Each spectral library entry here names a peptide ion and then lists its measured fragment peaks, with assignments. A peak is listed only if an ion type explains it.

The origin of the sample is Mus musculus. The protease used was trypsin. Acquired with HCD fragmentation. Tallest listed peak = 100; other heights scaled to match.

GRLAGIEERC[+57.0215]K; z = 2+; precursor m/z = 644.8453
(102.056, 11) = imm(E)
(129.103, 55) = y(1)-H2O
(130.086, 32) = y(1)-NH3
(147.113, 32) = y(1)
(197.104, 71) = b(2)-NH3
(214.130, 30) = b(2)
(307.144, 14) = y(2)
(310.188, 28) = b(3)-NH3
(437.262, 15) = b(5)-H2O
(446.220, 13) = y(7)²⁺
(463.245, 19) = y(3)
(491.775, 43) = b(9)²⁺
(540.363, 11) = a(6)
(568.358, 16) = b(6)
(592.287, 36) = y(4)
(635.838, 15) = p-H2O²⁺
(636.331, 100) = p-NH3²⁺
(669.406, 20) = a(7)
(697.399, 52) = b(7)
(721.332, 18) = y(5)
(798.445, 13) = a(8)
(826.446, 20) = b(8)
(891.436, 36) = y(7)
(962.475, 26) = y(8)
(1075.556, 30) = y(9)
Match confidence: high, 99%

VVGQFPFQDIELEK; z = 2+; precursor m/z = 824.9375
(101.072, 27) = imm(Q)
(120.081, 30) = imm(F)
(129.103, 31) = y(1)-H2O
(130.087, 20) = y(1)-NH3
(147.113, 30) = y(1)
(171.149, 100) = a(2)
(199.144, 68) = b(2)
(258.145, 13) = y(2)-H2O
(285.156, 34) = int. VGQ
(333.156, 22) = int. GQF
(373.188, 33) = int. QFP
(384.225, 14) = b(4)
(389.238, 13) = y(3)
(432.225, 13) = int. VGQF
(488.215, 60) = int. PFQD
(518.284, 17) = y(4)
(559.790, 20) = y(9)²⁺
(601.301, 16) = int. PFQDI
(631.366, 23) = y(5)
(730.340, 30) = int. PFQDIE
(746.391, 17) = y(6)
(857.432, 11) = y(7)-NH3
(1021.521, 19) = y(8)
(1118.573, 91) = y(9)
(1265.641, 18) = y(10)
Match confidence: fairly high, 90%